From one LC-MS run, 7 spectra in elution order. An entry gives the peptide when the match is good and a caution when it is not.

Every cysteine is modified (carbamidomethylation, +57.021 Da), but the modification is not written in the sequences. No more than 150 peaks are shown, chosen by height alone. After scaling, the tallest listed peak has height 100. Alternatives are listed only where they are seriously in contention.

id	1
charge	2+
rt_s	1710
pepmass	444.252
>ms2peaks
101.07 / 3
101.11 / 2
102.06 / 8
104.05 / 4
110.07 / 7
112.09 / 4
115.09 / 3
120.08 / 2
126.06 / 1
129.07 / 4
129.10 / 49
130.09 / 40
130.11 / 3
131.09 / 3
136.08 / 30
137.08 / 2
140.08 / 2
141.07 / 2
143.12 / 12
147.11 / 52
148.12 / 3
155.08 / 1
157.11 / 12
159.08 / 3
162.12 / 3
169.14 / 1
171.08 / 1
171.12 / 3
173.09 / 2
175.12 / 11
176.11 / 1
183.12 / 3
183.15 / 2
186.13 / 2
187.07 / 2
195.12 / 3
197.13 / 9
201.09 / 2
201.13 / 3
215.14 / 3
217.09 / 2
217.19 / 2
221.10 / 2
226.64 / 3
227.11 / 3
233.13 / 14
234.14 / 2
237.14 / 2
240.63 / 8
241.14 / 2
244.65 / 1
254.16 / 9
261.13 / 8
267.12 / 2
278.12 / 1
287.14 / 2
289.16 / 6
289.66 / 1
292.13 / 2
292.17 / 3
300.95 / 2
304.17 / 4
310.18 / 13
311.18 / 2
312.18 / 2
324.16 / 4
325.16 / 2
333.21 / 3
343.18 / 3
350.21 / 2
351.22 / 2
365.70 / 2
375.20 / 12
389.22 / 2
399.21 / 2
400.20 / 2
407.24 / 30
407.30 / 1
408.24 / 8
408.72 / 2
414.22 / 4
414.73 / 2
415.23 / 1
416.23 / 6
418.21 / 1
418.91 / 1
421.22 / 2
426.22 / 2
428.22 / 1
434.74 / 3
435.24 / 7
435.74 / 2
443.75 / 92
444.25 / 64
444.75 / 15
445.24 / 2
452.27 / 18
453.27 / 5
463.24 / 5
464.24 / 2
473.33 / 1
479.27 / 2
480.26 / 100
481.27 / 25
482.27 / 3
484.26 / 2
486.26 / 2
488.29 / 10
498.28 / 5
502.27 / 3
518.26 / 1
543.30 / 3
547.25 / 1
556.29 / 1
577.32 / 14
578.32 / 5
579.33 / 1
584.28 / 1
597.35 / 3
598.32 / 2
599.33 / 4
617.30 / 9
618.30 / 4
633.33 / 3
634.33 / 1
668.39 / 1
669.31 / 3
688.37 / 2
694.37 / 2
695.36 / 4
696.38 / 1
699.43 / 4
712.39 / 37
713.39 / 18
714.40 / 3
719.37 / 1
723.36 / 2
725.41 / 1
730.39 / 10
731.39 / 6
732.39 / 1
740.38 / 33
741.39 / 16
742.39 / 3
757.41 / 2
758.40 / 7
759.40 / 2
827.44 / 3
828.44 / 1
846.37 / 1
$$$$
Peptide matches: no confident match

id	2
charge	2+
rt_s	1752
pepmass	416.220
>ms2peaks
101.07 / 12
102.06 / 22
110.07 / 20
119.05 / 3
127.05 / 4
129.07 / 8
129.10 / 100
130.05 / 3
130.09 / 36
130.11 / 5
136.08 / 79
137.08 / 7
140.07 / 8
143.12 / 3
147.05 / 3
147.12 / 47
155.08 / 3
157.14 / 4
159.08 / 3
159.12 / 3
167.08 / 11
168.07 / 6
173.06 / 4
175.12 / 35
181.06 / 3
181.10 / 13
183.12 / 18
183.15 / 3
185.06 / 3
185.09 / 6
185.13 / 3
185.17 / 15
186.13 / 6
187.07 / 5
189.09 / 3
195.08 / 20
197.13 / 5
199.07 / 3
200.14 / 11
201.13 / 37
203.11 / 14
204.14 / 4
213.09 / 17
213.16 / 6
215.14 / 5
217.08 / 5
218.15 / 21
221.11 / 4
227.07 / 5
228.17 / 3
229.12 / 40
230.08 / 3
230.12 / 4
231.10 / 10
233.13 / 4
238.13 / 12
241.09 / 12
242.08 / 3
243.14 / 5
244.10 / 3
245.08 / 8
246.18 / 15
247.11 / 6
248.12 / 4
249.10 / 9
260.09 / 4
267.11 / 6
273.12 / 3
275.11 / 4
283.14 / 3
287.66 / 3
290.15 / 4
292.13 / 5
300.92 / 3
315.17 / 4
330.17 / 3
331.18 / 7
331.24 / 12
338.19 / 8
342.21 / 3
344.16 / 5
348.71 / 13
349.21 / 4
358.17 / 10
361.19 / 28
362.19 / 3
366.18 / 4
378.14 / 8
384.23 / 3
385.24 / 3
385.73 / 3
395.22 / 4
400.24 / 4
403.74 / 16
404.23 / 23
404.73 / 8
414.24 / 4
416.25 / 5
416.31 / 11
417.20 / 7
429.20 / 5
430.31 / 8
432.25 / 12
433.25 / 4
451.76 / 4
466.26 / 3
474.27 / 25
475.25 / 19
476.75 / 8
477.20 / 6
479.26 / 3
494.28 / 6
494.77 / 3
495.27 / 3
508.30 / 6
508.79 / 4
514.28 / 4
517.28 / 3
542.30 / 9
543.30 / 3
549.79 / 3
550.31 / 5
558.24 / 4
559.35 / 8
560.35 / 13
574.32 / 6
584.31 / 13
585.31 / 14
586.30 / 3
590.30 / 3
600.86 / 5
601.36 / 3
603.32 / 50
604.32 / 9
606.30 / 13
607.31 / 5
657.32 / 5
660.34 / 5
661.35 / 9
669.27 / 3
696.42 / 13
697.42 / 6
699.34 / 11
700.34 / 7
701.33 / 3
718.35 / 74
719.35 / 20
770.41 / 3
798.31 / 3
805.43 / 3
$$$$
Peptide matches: {"IDEIADR": "strong"}
PTMs: none
Peak assignments:
immonium E	102.06
y1	175.12
a2	201.13
b2	229.12
b2 M+1	230.12
y2-NH3	273.12
y2	290.15
a3	330.17
y3-NH3	344.16
b3	358.17
y3	361.19
y3 M+1	362.19
y4	474.27
b5	542.30
b5 M+1	543.30
y5-H2O	585.31
y5	603.32
y5 M+1	604.32
b6	657.32
y6	718.35
y6 M+1	719.35

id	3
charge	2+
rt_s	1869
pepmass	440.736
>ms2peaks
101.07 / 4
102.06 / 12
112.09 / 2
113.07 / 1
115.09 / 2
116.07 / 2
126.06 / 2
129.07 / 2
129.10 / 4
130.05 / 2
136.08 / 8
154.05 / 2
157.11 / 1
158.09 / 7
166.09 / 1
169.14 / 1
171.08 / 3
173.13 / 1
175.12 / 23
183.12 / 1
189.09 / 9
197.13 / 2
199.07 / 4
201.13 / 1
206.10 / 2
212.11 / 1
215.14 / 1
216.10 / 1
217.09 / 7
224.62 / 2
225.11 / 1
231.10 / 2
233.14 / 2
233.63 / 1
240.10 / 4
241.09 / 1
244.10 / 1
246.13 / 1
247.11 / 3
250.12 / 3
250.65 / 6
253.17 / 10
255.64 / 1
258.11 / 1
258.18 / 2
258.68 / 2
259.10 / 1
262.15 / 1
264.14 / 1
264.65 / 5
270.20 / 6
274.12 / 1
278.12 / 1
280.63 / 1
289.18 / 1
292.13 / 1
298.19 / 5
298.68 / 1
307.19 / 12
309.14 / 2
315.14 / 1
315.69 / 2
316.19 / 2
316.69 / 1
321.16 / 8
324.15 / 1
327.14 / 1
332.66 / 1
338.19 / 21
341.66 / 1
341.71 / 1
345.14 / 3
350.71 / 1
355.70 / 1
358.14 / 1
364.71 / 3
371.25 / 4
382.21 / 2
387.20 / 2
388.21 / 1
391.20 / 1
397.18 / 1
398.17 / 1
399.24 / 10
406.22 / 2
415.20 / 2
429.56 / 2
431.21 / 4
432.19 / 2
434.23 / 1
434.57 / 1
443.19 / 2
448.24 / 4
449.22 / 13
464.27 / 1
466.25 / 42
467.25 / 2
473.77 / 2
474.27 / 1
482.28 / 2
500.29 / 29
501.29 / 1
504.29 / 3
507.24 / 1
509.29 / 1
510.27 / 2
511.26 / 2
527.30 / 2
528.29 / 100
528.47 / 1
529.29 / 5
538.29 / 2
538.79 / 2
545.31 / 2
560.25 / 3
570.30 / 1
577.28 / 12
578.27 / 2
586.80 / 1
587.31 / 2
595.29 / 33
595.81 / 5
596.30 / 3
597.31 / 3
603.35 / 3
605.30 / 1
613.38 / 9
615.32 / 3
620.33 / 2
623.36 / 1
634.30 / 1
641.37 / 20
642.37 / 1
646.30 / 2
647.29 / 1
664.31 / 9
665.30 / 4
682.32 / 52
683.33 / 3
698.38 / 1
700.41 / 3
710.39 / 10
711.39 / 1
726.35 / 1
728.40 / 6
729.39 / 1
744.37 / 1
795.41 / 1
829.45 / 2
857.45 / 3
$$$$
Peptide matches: {"NYVIESR": "very weak"}
Peak assignments:
immonium Y	136.08
y1-NH3	158.09
y1	175.12
a2	250.12
y2	262.15
b2	278.12
y3	391.20
y4	504.29
y5	603.35

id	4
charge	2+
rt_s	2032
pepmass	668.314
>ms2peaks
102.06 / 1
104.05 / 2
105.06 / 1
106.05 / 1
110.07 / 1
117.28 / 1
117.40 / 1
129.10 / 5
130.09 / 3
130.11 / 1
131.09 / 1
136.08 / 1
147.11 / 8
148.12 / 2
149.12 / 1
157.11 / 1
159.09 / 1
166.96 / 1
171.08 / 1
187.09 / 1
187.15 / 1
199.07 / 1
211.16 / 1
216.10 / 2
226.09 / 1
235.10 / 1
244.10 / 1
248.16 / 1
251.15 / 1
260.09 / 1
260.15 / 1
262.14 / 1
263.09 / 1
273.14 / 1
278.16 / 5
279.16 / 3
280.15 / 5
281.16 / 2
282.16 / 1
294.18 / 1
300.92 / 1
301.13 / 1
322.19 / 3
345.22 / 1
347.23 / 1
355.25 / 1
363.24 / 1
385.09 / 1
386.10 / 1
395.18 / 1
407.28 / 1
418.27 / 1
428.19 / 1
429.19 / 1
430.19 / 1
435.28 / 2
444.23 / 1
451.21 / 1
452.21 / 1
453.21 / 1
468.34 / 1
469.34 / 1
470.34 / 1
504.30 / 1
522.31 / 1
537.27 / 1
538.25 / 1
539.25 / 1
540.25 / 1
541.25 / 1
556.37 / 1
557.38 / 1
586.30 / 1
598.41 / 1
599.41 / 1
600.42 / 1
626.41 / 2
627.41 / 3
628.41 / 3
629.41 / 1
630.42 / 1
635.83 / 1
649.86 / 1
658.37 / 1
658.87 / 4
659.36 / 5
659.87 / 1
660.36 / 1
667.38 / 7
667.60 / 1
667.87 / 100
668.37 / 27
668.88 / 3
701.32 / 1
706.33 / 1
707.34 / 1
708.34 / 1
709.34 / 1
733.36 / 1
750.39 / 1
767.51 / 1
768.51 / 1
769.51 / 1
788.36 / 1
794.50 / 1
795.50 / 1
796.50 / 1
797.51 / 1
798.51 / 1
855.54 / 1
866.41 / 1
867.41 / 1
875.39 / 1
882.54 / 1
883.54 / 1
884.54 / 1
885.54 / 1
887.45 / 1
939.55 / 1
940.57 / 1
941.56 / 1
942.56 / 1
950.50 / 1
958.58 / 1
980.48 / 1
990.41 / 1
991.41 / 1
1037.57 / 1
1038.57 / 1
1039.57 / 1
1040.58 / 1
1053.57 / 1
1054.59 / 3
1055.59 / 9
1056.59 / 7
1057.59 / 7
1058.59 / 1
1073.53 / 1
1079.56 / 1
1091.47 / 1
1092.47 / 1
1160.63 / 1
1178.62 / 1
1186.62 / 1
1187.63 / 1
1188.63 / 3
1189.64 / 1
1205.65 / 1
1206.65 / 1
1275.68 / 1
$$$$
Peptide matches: {"MMWHQNYPTK": "weak"}
Peak assignments:
immonium M	104.05
immonium M M+1	105.06
immonium H	110.07
y1-H2O	129.10
y1-NH3	130.09
y1-H2O M+1	130.11
y1-NH3 M+1	131.09
immonium Y	136.08
y1	147.11
y1 M+1	148.12
immonium W	159.09
a2	235.10
y2	248.16
b2	263.09
y3	345.22
y7^2+	444.23
y8^2+	537.27
y6-NH3	733.36
y6	750.39
y7	887.45
b7	991.41
y8	1073.53
Looks chimeric with: NETDSSDYEFK (2+, m/z 667.78): b2 244.10, y2 294.18, y5 701.32, y6 788.36, y7 875.39, y9 1091.47

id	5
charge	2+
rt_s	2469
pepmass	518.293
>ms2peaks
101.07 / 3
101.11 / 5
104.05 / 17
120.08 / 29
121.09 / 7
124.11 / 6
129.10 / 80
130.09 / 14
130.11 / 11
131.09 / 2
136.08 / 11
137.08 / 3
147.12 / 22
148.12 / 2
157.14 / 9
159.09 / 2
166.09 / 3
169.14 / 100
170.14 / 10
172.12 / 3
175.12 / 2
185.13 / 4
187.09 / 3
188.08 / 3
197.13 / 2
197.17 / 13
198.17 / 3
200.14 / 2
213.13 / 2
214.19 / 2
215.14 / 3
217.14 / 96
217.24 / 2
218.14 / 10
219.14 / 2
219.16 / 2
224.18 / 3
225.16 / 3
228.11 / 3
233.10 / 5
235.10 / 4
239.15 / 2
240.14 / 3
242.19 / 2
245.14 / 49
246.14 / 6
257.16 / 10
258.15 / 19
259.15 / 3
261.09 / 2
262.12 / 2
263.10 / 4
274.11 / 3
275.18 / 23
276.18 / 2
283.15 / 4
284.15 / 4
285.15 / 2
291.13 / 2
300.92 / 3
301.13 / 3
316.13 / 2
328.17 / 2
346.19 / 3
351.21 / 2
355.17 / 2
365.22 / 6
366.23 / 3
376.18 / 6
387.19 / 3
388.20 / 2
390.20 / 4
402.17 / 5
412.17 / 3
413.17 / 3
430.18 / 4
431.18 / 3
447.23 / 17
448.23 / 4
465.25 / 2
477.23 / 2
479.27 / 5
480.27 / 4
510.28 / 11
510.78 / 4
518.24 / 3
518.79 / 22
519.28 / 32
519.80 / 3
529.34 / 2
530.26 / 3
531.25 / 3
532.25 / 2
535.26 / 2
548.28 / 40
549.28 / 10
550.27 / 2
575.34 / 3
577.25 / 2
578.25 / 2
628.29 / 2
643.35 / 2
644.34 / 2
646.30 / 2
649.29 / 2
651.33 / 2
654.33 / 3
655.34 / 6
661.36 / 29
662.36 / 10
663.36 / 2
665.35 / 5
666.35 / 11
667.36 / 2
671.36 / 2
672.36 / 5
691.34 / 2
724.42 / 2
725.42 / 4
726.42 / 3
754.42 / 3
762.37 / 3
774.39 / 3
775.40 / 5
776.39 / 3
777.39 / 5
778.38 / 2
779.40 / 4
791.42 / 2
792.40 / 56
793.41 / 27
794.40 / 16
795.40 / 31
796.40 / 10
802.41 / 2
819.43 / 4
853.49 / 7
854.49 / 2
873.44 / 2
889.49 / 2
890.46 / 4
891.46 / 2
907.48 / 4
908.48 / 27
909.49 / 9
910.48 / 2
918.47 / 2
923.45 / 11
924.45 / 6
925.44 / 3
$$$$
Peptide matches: {"KIEWNFAK": "strong"}
PTMs: none
Peak assignments:
a1	101.11
immonium F	120.08
immonium F M+1	121.09
y1-H2O	129.10
y1-NH3	130.09
y1-H2O M+1	130.11
y1-NH3 M+1	131.09
y1	147.12
y1 M+1	148.12
immonium W	159.09
y2-H2O	200.14
a2	214.19
b2-H2O	224.18
b2-NH3	225.16
y4^2+	240.14
b2	242.19
y3	365.22
y3 M+1	366.23
y4	479.27
b5-NH3	654.33
y5	665.35
b5	671.36
y6-H2O	776.39
y6	794.40
y7	907.48
Looks chimeric with: LMMLTGDQK (2+, m/z 518.77): b2 245.14, y2 275.18, b3 376.18, y3 390.20, y4 447.23, y5 548.28, y6 661.36, b7 762.37, y7 792.40, y8 923.45

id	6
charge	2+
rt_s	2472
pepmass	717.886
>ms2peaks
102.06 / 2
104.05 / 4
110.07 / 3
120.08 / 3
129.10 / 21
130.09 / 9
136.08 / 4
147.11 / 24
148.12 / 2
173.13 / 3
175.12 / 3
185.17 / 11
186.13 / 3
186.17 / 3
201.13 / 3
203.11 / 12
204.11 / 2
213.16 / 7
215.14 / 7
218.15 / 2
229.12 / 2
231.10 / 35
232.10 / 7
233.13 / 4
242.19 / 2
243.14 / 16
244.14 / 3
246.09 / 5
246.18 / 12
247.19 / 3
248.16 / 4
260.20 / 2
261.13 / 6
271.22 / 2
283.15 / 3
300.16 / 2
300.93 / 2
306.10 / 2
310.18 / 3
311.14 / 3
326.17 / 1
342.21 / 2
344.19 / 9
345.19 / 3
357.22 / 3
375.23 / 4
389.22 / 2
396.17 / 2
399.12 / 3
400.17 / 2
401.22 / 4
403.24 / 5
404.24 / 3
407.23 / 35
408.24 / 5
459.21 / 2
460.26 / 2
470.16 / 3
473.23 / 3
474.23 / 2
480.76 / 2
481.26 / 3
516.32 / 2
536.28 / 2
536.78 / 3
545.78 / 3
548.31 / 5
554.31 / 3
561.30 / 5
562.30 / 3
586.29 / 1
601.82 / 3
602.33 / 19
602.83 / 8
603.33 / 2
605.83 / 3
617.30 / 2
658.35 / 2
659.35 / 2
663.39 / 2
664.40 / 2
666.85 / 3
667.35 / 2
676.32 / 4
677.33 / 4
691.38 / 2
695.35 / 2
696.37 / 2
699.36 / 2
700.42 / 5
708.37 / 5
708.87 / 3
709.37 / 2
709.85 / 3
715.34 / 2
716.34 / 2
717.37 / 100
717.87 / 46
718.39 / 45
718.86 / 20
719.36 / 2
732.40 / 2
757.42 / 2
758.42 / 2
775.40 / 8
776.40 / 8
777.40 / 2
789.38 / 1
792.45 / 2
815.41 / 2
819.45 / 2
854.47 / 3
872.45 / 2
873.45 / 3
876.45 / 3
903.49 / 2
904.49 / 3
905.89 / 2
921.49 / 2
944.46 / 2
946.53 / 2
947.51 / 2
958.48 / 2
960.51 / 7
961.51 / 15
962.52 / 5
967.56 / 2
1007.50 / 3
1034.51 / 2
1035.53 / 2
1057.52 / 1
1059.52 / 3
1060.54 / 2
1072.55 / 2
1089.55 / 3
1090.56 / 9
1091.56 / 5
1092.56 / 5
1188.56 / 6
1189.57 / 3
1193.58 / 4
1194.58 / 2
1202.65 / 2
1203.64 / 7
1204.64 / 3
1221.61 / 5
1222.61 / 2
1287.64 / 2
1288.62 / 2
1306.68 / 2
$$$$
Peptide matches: {"KLWMTSEVPSTR": "strong"}
PTMs: none
Peak assignments:
immonium E	102.06
immonium M	104.05
y1	175.12
b2	242.19
y3-H2O	345.19
y4	460.26
b9^2+	536.78
y7	775.40
y7 M+1	776.40
y7 M+2	777.40
y8	876.45
b8-NH3	958.48
y9	1007.50
b9	1072.55
y10	1193.58
y10 M+1	1194.58
y11	1306.68

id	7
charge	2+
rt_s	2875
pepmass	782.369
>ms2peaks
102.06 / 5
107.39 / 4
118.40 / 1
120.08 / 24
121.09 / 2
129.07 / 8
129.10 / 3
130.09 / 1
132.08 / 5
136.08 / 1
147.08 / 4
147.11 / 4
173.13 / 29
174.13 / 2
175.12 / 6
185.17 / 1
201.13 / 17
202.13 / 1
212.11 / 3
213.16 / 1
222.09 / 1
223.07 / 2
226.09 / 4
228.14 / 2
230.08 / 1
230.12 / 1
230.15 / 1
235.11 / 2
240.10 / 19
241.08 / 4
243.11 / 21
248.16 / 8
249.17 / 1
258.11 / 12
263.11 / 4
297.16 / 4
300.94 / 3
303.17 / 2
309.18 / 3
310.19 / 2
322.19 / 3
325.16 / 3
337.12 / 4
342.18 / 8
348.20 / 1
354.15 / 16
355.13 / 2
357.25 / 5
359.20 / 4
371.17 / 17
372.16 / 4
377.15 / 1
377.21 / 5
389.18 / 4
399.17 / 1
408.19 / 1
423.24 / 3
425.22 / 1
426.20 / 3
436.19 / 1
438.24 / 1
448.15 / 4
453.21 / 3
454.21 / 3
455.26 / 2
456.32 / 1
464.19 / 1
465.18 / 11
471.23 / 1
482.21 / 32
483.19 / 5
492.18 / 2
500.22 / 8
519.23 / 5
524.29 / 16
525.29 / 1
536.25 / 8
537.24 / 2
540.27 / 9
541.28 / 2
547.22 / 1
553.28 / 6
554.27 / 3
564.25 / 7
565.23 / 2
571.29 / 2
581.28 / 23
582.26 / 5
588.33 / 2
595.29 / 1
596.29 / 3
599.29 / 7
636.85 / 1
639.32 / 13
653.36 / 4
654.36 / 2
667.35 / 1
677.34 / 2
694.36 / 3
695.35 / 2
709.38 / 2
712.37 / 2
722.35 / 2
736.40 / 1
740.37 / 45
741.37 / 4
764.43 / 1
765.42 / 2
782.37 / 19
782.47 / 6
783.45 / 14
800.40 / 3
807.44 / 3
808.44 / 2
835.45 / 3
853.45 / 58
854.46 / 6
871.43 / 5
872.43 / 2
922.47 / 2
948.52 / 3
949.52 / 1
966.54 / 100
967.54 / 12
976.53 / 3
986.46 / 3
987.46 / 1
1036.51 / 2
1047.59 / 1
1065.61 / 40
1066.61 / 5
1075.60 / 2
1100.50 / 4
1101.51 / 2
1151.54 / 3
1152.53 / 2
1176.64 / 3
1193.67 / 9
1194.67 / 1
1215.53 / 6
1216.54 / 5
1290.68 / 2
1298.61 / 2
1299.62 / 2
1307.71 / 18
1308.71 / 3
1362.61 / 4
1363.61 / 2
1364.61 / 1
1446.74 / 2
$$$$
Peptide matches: no confident match

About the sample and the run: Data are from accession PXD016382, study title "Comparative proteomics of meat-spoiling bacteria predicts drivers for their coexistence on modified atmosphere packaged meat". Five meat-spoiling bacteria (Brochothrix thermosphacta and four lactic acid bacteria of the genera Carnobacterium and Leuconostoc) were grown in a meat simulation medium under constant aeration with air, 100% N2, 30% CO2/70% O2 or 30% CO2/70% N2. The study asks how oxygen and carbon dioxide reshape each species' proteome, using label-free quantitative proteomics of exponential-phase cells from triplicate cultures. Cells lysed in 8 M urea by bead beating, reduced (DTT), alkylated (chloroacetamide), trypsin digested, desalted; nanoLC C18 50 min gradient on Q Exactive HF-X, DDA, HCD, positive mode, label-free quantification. Cleavage enzyme: trypsin. The mass spectrometer used was Q Exactive HF-X, with HCD as the fragmentation method.